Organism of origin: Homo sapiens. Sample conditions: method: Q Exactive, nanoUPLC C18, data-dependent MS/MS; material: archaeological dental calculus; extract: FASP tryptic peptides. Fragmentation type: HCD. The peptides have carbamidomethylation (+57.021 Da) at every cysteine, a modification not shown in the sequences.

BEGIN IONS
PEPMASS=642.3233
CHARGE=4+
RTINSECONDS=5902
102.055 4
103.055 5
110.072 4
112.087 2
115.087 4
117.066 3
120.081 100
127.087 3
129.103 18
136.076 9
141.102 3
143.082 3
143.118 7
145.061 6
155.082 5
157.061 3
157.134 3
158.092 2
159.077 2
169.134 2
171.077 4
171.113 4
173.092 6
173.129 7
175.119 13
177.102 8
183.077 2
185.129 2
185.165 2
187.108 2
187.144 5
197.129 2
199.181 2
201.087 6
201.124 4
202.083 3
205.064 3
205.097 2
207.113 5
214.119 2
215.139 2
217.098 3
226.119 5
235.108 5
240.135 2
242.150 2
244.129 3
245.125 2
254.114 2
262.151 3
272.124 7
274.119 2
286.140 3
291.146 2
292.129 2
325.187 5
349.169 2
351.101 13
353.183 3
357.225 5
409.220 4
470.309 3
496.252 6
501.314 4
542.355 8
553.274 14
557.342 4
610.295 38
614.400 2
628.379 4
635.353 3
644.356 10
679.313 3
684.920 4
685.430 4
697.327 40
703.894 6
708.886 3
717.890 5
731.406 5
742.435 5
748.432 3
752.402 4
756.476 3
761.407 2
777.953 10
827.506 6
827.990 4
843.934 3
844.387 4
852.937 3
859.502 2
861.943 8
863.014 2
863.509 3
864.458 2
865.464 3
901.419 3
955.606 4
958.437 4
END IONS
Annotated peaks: 112.087 = imm. R-NH3 | 117.066 = int. GS-CO | 120.081 = imm. F | 143.118 = int. LG-CO | 145.061 = int. GS | 158.092 = y1-NH3 | 171.113 = int. LG | 173.129 = a2 | 175.119 = y1 | 177.102 = int. GF-CO | 201.124 = b2 | 202.083 = int. SGG | 205.097 = int. GF | 207.113 = int. FS-CO | 217.098 = int. FS-H2O | 235.108 = int. FS | 245.125 = y2-NH3 | 262.151 = y2 | 274.119 = int. GFS-H2O | 292.129 = int. GFS | 349.169 = y7²⁺ | 357.225 = b3 | 409.220 = y3 | 470.309 = b4 | 496.252 = y4 | 553.274 = y5 | 557.342 = b5 | 610.295 = y6 | 635.353 = b14-H2O²⁺ | 644.356 = b14²⁺ | 679.313 = y7-H2O | 697.327 = y7 | 708.886 = b15-H2O²⁺ | 717.890 = b15²⁺ | 731.406 = b7 | 752.402 = b16-H2O²⁺ | 761.407 = b16²⁺ | 852.937 = b19-H2O²⁺ | 859.502 = b8 | 861.943 = b19²⁺ | 901.419 = y9 | 958.437 = y10
Likeliest peptide: SLRISSSKGSLGGGFSSGGFSGGSFSR - 99%
PTMs: none
Elemental formula: C109H172N34O38
Monoisotopic mass: 2565.2572 Da
Explained intensity: 60%
Bond coverage: 19 of 26
Species: Homo sapiens